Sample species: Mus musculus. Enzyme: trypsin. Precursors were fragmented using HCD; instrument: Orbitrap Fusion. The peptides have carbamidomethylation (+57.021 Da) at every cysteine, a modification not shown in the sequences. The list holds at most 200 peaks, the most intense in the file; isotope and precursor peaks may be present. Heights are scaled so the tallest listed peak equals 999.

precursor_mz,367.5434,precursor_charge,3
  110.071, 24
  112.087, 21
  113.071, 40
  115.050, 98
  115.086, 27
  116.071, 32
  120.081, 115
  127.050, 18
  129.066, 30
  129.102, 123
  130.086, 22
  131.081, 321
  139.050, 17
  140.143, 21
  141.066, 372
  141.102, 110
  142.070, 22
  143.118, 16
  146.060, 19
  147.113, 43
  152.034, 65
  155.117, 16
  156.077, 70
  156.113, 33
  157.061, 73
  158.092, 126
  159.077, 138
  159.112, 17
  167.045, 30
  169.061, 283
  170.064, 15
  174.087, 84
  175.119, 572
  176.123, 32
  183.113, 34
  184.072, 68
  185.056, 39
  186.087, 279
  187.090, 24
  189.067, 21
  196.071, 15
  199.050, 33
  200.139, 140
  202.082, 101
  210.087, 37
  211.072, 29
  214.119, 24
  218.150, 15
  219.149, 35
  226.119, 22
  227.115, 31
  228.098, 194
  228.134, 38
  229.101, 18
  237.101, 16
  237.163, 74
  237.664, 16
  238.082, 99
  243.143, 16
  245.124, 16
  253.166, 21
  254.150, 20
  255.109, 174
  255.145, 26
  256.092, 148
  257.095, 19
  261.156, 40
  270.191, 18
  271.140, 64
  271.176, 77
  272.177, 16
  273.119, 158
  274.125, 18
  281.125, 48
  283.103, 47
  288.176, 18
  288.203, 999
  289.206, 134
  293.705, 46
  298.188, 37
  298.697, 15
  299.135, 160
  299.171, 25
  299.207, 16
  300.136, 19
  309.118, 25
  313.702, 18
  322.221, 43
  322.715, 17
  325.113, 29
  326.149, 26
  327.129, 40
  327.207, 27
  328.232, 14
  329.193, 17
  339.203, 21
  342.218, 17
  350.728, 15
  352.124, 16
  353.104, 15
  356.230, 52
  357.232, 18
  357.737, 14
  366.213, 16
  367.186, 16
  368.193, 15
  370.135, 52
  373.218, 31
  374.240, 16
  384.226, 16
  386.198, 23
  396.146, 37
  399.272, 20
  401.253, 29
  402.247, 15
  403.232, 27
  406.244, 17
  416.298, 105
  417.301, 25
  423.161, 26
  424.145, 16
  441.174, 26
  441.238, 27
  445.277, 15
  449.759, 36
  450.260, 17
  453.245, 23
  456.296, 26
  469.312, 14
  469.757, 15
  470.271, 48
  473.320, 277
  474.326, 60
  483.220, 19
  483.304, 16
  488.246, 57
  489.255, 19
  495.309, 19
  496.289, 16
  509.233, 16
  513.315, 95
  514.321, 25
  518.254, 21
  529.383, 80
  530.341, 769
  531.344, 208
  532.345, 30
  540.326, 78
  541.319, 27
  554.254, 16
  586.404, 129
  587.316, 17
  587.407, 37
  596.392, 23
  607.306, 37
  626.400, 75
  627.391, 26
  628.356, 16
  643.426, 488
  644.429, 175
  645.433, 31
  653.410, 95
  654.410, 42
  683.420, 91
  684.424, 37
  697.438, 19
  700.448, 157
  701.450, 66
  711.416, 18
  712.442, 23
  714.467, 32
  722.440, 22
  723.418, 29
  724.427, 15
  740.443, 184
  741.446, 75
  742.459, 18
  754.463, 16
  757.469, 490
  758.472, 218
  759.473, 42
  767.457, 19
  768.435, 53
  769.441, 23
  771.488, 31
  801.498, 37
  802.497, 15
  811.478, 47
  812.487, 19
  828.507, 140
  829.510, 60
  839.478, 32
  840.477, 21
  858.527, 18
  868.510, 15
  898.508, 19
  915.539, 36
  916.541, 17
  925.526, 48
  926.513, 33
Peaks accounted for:
175.119 → y1
288.203 → y2
530.341 → y3
643.426 → y4
322.221 → y4^2
757.469 → y5
828.507 → y6
915.539 → y7
186.087 → b2
273.119 → b3
926.513 → b8
270.191 → y2-H2O
271.176 → y2-NH3
513.315 → y3-NH3
626.400 → y4-NH3
313.702 → y4-NH3^2
740.443 → y5-NH3
811.478 → y6-NH3
406.244 → y6-NH3^2
898.508 → y7-NH3
449.759 → y7-NH3^2
169.061 → b2-NH3
255.109 → b3-H2O
256.092 → b3-NH3
326.149 → b4-H2O
327.129 → b4-NH3
441.174 → b5-NH3
554.254 → b6-NH3
158.092 → a2
245.124 → a3
131.081 → internal SA-CO
141.066 → internal SA-H2O
159.077 → internal SA
174.087 → internal NS-CO
184.072 → internal NS-H2O
200.139 → internal NL-CO
202.082 → internal NS
228.134 → internal NL
299.171 → internal ANL
328.232 → internal LK[GG]-CO
356.230 → internal LK[GG]
469.312 → internal LK[GG]L
470.271 → internal NLK[GG]
112.087 → immonium R-NH3
142.070 → internal SA-H2O iso1
170.064 → b2-NH3 iso1
176.123 → y1 iso1
187.090 → b2 iso1
257.095 → b3-NH3 iso1
272.177 → y2-NH3 iso1
274.125 → b3 iso1
289.206 → y2 iso1
357.232 → internal LK[GG] iso1
450.260 → y7-NH3^2 iso1
514.321 → y3-NH3 iso1
531.344 → y3 iso1
532.345 → y3 iso2
644.429 → y4 iso1
645.433 → y4 iso2
741.446 → y5-NH3 iso1
758.472 → y5 iso1
759.473 → y5 iso2
812.487 → y6-NH3 iso1
829.510 → y6 iso1
916.541 → y7 iso1
Proposed peptide: ANSANLK[GG]LR (confident)
Formula: C45H81N17O15
Calculated mass: 1099.6098 Da
Mass error: -1.3 ppm
Intensity explained: 61%
Precursor neutral mass: 1099.608 Da